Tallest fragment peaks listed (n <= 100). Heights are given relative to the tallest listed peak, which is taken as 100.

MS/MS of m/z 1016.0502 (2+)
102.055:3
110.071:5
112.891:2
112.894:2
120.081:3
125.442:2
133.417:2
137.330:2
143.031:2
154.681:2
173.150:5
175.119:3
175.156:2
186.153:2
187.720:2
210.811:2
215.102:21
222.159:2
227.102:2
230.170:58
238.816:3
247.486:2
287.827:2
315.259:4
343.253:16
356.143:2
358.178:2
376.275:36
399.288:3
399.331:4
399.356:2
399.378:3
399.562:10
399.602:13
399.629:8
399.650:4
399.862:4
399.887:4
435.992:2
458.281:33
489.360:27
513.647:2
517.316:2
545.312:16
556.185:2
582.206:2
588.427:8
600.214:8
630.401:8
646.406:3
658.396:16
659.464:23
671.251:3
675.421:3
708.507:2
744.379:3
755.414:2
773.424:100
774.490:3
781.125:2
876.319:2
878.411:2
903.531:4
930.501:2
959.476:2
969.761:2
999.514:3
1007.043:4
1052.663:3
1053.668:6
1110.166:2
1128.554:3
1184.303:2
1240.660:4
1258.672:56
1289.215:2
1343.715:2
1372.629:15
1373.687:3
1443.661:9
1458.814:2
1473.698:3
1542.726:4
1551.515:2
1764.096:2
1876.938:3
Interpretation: (+229.16)-LDSLDPEEEDAVLK(+229.16)
Reliability: 0.99
Formula: C83[13C]8H149N17[15N]2O32; Precursor mass error: +1.6 ppm; Explained intensity: 72%; Bonds covered: 12 of 13; Precursor neutral mass: 2030.086 Da
Annotation:
773.424	b(5)
230.170	tag ion
1258.672	y(9)
376.275	y(1)
458.281	b(2)
489.360	y(2)
659.464	y(4)
343.253	b(1)
658.396	b(4)
545.312	b(3)
1372.629	b(10)
1443.661	b(11)
630.401	a(4)
600.214	internal-PEEED
588.427	y(3)
315.259	a(1)
1007.043	parent-H2O^2
903.531	y(6)
1542.726	b(12)
1240.660	y(9)-H2O
774.490	y(5)
1373.687	y(10)
671.251	internal-PEEEDA
1128.554	b(8)
102.055	immonium E
999.514	b(7)
227.102	internal-PE
755.414	b(5)-H2O
517.316	a(3)
356.143	internal-PEE

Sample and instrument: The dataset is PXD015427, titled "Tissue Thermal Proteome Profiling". The analysed material came from Rattus norvegicus. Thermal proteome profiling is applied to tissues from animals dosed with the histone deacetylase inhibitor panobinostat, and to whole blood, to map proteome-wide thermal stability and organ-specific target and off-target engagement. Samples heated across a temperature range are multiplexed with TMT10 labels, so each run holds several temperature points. The peptides result from digestion with trypsin. Instrument: Q Exactive; fragmentation: HCD.